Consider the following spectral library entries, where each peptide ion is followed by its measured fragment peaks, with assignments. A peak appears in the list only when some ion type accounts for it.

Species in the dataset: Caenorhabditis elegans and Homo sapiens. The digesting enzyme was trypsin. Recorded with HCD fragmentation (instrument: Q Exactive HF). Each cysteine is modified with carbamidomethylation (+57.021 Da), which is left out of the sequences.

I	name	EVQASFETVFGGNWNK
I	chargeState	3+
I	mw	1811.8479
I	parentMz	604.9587
peak(129.102, 38) <y1-H2O>;
peak(130.086, 11) <y1-NH3>;
peak(147.113, 20) <y1>;
peak(159.092, 36) <imm(W)>;
peak(200.103, 17) <int. QA>;
peak(201.123, 54) <a2>;
peak(205.097, 13) <int. FG>;
peak(207.113, 15) <int. SF-CO>;
peak(211.108, 27) <b2-H2O>;
peak(228.135, 13) <int. VQ>;
peak(229.093, 15) <int. GGN>;
peak(229.118, 12) <b2>;
peak(235.107, 19) <int. SF>;
peak(244.129, 8) <y2-NH3>;
peak(261.156, 45) <y2>;
peak(277.117, 16) <int. FE>;
peak(301.127, 14) <int. NW>;
peak(339.166, 80) <b3-H2O>;
peak(357.176, 20) <b3>;
peak(364.150, 8) <int. SFE>;
peak(376.160, 16) <int. FGGN>;
peak(410.204, 27) <b4-H2O>;
peak(415.172, 9) <int. NWN>;
peak(428.213, 13) <b4>;
peak(430.207, 9) <y3-NH3>;
peak(497.236, 23) <b5-H2O>;
peak(515.248, 12) <b5>;
peak(561.279, 8) <y4>;
peak(618.300, 30) <y5>;
peak(644.305, 14) <b6-H2O>;
peak(675.322, 100) <y6>;
peak(805.366, 10) <y7-NH3>;
peak(822.391, 92) <y7>;
peak(874.390, 9) <b8-H2O>;
peak(921.452, 8) <y8>
$$$$
Estimated confidence: 99%